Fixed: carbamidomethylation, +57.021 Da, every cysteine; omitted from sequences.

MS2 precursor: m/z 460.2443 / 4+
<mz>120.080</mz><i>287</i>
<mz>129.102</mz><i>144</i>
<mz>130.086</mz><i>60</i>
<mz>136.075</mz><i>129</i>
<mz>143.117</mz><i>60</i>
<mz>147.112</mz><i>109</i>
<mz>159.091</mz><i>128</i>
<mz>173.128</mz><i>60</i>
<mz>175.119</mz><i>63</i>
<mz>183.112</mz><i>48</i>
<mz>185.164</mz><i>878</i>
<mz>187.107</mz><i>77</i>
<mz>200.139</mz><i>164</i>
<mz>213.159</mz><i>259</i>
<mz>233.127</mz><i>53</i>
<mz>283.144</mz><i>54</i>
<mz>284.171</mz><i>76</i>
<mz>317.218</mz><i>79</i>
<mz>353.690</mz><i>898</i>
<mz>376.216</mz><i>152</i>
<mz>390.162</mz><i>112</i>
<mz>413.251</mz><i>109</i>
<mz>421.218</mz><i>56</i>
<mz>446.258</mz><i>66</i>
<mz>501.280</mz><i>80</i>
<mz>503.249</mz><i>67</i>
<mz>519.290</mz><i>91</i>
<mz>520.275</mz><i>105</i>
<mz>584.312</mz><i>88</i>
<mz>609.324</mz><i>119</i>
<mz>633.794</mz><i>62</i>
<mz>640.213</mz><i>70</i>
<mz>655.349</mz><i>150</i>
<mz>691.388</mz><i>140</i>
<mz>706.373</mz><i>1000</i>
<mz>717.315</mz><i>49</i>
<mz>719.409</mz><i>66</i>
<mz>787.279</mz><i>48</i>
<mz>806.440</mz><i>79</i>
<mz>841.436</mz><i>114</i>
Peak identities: 129.102 = y1-18; 130.086 = y1-17; 147.112 = y1; 159.091 = W immonium; 183.112 = b2-17; 200.139 = b2; 284.171 = y2; 413.251 = b4; 421.218 = y7^2+; 584.312 = y5; 655.349 = y6; 841.436 = y7
Candidates, best first:
#1 KANVEQLDVWASNVHK (prob. 0.90)
Formula: C81H128N24O25; Precursor error: -0.1 ppm; Protein match: PCI domain-containing protein (rpn-5, Q19324); Organism: Caenorhabditis elegans; Observed mass: 1836.948 Da; Stretches of unproven order: K1-A2, N3-V4, E5-V9, S12-V14

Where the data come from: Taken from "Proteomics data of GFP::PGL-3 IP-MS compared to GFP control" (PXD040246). Source species: Caenorhabditis elegans. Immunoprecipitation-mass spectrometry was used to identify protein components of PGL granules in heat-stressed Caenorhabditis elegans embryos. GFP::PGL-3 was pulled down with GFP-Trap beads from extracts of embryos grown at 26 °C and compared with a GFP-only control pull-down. Sample conditions: material: embryos; treatment: heat stress (26 °C); extract: GFP-Trap immunoprecipitation. Digestion was done with trypsin. How were the spectra acquired? On Orbitrap Exploris 480, using HCD.